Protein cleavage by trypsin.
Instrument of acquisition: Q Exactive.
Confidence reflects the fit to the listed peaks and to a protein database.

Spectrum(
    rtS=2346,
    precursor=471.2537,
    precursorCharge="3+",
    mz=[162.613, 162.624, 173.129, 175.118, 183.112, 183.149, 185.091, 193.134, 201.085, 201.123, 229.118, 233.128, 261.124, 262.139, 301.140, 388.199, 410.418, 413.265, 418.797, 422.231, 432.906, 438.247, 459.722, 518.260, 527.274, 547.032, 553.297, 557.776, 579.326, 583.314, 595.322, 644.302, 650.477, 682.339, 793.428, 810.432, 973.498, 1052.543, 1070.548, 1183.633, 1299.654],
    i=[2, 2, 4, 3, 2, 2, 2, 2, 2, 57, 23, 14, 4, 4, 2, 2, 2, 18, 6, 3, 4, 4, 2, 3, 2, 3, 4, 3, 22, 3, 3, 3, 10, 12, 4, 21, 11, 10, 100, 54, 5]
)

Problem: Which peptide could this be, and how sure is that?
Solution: {"DLLPYKEYKDK": 0.99}

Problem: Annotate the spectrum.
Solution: a2 at 201.123, b2 at 229.118, internal PY-CO at 233.128, internal PY at 261.124, y2 at 262.139, internal PYKE at 518.260, y4 at 553.297, y9-H2O++ at 583.314, y5 at 682.339, y6 at 810.432, y7 at 973.498, y8-H2O at 1052.543, y8 at 1070.548, y9 at 1183.633

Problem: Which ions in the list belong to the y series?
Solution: y2, y4, y5, y6, y7, y8 and y9.

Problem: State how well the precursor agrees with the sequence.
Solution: The error is -0.1 ppm relative to the theoretical m/z of 471.2538.

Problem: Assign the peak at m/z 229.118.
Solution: Peak m/z 229.118 -> b2: the first 2 residues (DL), charge 1+.